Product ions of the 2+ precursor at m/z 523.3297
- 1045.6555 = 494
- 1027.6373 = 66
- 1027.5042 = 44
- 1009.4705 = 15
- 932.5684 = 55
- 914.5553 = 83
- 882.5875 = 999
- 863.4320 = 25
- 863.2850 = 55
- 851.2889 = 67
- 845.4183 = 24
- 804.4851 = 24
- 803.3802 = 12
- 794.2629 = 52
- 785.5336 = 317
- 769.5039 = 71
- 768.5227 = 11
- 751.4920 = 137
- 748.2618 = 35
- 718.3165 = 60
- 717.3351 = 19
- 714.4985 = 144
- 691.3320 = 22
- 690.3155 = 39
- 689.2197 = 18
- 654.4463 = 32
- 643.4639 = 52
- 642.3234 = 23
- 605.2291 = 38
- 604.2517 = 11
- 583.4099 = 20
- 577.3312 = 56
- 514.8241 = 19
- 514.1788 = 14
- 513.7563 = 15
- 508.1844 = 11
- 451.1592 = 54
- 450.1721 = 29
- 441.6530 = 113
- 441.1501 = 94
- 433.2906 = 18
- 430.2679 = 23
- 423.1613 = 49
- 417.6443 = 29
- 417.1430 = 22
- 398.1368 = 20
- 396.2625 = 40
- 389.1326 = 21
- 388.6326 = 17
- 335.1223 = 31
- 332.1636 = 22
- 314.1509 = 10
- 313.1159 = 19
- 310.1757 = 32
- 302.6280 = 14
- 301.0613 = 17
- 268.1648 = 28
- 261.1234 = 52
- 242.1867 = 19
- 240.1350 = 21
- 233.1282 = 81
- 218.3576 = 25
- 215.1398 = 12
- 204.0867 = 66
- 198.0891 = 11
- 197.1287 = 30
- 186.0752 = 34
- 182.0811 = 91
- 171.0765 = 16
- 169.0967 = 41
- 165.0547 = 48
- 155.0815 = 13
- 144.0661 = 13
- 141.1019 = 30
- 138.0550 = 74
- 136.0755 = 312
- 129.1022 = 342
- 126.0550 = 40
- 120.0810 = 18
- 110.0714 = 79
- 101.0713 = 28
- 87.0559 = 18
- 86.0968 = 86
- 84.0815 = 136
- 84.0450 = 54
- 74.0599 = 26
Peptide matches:
* YPAAKRVKL, 99%
PTMs: none | Molecular formula: C49H84N14O11 | Error: +0.4 ppm | Explained intensity: 50% | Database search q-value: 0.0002 | From protein: Myc proto-oncogene protein (MYC, P01106) | Stretches of unproven order: K5-K8
Identified fragments: 84.0815 -> imm K-17 | 86.0968 -> imm L/I | 136.0755 -> imm Y | 233.1282 -> a2 | 240.1350 -> PAA internal | 242.1867 -> y2-18 | 261.1234 -> b2 | 314.1509 -> b3-18 | 332.1636 -> b3 | 433.2906 -> y8-17^2+ | 643.4639 -> y5 | 714.4985 -> y6 | 785.5336 -> y7 | 882.5875 -> y8 | 914.5553 -> b8 | 1045.6555 -> precursor

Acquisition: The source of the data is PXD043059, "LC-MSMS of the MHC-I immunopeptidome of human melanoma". The sample analysed here came from Homo sapiens. Sample details: extract: MHC class I immunoprecipitated peptides. The peptides were not produced by a protease digestion step. Mass spectrometer used: orbitrap.